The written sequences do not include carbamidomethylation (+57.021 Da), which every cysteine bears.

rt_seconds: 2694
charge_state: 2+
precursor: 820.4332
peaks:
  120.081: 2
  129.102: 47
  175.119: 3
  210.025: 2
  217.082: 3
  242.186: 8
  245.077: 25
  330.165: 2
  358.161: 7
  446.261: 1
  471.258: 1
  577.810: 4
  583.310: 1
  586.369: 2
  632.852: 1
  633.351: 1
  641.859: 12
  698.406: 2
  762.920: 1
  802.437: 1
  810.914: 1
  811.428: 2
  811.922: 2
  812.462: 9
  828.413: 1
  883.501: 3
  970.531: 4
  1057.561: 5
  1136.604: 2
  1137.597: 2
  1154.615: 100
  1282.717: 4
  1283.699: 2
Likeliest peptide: DEIKPSSAPELQAVR [firm]
Mods: none
Chemical formula: C70H118N20O25
Monoisotopic mass: 1638.8577 Da
Matched intensity: 79%
Backbone bonds with an ion: 10 of 14
Species: Homo sapiens
Measured neutral mass: 1638.852 Da
Residues the ladder does not order: P9-E10, L11-V14
Explained peaks: {"175.119": "y1", "217.082": "a2", "242.186": "int. IK", "245.077": "b2", "330.165": "a3", "358.161": "b3", "577.810": "y11++", "583.310": "b5", "586.369": "y5", "632.852": "y12-H2O++", "633.351": "y12-NH3++", "641.859": "y12++", "698.406": "y13++", "762.920": "y14++", "811.428": "parent-H2O++", "811.922": "parent-NH3++", "812.462": "y7", "828.413": "b8", "883.501": "y8", "970.531": "y9", "1057.561": "y10", "1136.604": "y11-H2O", "1137.597": "y11-NH3", "1154.615": "y11", "1282.717": "y12"}

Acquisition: Organism: Homo sapiens. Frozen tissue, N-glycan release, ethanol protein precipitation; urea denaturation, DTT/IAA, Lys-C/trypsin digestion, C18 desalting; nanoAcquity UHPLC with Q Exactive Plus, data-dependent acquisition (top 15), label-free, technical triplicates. Experimental condition: material: lung tissue; clinical group: lung adenocarcinoma tumor; method: nanoLC-MS/MS, Q Exactive Plus, data-dependent, label-free. Fragmentation = HCD.